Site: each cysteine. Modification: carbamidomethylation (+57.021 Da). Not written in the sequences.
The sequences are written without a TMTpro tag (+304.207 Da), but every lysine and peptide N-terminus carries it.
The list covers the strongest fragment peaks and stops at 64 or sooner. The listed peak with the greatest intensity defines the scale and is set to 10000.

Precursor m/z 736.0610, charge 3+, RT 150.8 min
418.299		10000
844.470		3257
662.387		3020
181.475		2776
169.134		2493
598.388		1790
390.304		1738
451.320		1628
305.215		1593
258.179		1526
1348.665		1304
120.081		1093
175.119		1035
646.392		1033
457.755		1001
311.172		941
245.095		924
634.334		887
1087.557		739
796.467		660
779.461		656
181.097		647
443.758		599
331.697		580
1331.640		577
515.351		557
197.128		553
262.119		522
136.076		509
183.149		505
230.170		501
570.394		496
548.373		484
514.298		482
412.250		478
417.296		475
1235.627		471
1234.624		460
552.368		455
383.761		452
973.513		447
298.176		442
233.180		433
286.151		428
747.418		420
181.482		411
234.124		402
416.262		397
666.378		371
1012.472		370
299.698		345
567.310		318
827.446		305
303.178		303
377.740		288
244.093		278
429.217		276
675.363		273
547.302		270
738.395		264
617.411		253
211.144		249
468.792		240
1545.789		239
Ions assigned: 175.119 -> y1 +R, 303.178 -> y2 +Q, 416.262 -> y3 +L, 547.302 -> y4 +M, 634.334 -> y5 +S, 747.418 -> y6 +L, 844.470 -> y7 +P, 973.513 -> y8 +E, 1087.557 -> y9 +N, 1234.624 -> y10 +F, 1348.665 -> y11 +N, 418.299 -> b1 +I, 515.351 -> b2 +P, 662.387 -> b3 +M(+15.99), 286.151 -> y2-NH3, 827.446 -> y7-NH3, 1331.640 -> y11-NH3, 598.388 -> b3-CH4SO, 390.304 -> a1, 169.134 -> int. PV-CO, 183.149 -> int. PL-CO, 197.128 -> int. PV, 211.144 -> int. PL, 234.124 -> int. NF-CO, 244.093 -> int. NE, 245.095 -> int. PM(+15.99), 262.119 -> int. NF, 298.176 -> int. PLS, 311.172 -> int. PVN, 429.217 -> int. PLSM, 120.081 -> imm(F), 305.215 -> intact tag, 1235.627 -> y10 isotope
Candidate: IPM(+15.99)PVNFNEPLSMLQR (secure, 99%)
Modified residues: oxidation on M3 | Molecular formula: C92[13C]7H161N23[15N]2O27S2 | Monoisotopic mass: 2205.1611 Da | Bonds covered: 14 of 15 | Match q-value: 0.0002 | Order not fixed by the main ion series: P4-V5

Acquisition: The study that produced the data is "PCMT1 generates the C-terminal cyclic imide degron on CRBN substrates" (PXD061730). Organisms in this study: Homo sapiens and Mus musculus. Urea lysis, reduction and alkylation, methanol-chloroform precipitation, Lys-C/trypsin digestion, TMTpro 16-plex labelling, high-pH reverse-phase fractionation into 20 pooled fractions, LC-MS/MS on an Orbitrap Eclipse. Sample details: run type: fraction series; material: hippocampus; tmt channels: wild type and Crbn knockout mice (4 each); fraction: 10. Proteolysis: trypsin. Instrument: Orbitrap Eclipse; fragmentation: HCD.